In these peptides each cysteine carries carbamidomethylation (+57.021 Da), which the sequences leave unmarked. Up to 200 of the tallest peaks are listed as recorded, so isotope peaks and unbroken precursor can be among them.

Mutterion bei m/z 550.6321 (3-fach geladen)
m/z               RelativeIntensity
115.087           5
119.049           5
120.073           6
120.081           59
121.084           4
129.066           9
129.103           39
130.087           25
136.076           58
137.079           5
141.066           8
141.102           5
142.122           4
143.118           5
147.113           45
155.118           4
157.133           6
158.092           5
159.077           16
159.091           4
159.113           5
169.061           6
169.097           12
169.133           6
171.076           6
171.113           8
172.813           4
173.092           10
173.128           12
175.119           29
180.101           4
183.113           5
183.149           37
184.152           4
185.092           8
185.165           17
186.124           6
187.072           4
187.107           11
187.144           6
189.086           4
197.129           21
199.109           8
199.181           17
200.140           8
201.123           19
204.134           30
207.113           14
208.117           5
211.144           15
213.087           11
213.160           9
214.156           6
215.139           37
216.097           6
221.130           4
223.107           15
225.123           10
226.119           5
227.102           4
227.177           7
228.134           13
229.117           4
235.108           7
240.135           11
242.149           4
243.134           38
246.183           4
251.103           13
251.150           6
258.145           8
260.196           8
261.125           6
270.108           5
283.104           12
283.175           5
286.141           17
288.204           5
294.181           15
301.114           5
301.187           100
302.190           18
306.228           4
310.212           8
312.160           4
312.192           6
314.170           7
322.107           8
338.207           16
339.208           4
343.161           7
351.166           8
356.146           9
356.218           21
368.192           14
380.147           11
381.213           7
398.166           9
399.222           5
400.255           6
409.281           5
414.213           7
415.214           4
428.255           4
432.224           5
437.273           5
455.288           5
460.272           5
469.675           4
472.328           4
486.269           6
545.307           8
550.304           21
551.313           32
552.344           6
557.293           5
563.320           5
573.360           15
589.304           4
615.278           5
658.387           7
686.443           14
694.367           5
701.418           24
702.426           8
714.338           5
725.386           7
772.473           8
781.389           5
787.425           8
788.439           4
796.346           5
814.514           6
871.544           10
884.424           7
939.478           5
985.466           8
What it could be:
- ELLVPLTSSM[Oxidation]YVPGK - 0.99
PTMs: oxidation on M10
Calculated mass: 1648.8746 Da
Intensity explained: 37%
From protein: Prefoldin subunit 5 (pfdn5, A9JT16)
Species: Danio rerio
Neutral mass: 1648.874 Da
Order taken from the database: E1-L2, S8-M10
What each peak is: 129.10 = y1-H2O, 130.09 = y1-NH3, 136.08 = Imm-Y, 137.08 = Imm-Y 13C, 147.11 = y1, 186.12 = y2-H2O, 187.11 = y2-NH3, 204.13 = y2, 215.14 = a2, 225.12 = b2-H2O, 243.13 = b2, 283.18 = y3-H2O, 294.18 = int PLT-H2O, 301.19 = y3, 302.19 = y3 13C, 310.21 = int LVP, 312.19 = int PLT, 322.11 = int SSM[Oxidation], 338.21 = b3-H2O, 339.21 = b3-H2O 13C, 356.22 = b3, 399.22 = int PLTS, 400.26 = y4, 437.27 = b4-H2O, 455.29 = b4, 552.34 = b5, 563.32 = y5, 589.30 = y11-H2O++, 884.42 = y8, 985.47 = y9

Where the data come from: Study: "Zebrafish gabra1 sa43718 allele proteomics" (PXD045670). Taxonomy: Danio rerio. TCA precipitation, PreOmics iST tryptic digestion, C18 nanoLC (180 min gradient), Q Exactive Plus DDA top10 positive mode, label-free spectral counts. The peptides come from proteins digested with trypsin.